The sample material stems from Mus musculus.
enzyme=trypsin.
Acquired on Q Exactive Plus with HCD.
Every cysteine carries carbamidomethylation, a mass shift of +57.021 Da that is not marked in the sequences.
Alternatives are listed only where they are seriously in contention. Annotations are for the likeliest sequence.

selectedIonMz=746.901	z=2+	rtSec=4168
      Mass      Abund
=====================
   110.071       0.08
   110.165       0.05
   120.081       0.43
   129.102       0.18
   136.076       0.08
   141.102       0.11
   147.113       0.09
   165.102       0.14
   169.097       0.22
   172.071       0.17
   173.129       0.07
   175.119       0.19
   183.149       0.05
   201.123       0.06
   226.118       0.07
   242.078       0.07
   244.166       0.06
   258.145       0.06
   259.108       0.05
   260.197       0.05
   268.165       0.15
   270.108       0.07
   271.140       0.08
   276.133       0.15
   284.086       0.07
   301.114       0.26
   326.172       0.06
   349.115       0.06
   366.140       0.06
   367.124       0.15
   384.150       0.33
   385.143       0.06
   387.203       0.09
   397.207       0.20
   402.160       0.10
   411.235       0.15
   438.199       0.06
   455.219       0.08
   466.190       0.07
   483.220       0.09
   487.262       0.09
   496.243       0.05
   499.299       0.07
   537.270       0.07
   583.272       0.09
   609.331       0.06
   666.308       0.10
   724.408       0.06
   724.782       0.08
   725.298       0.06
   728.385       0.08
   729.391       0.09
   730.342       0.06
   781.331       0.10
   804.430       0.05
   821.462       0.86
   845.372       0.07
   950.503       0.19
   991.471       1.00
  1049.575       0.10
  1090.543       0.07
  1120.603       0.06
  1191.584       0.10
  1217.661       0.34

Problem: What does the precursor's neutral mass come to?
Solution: Computed: 1491.787 Da. Method: (m/z − 1.00728) × 2.

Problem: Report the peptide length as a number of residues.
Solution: Residues: 13.

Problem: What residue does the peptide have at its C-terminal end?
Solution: Arginine, R.

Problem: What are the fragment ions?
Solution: F immonium at 120.081 | y1 at 175.119 | b2-NH3 at 259.108 | int(PAV) at 268.165 | b2 at 276.133 | int(VEP) at 326.172 | int(PAVE) at 397.207 | y7²⁺ at 411.235 | y4 at 499.299 | y11²⁺ at 609.331 | y6 at 724.408 | y7-NH3 at 804.430 | y7 at 821.462 | y8 at 950.503 | y9 at 1049.575 | y10 at 1120.603 | y11 at 1217.661

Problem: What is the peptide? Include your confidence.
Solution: {"FQPAVEPPQPQVR": 0.99}
Probable co-eluting peptide: NGETVPIDEQFDK (2+, m/z 746.35): y1 at 147.113 | b2 at 172.071 | b3 at 301.114 | b4 at 402.160 | y5 at 666.308 | y6 at 781.331 | y8 at 991.471 | y9 at 1090.543 | y10 at 1191.584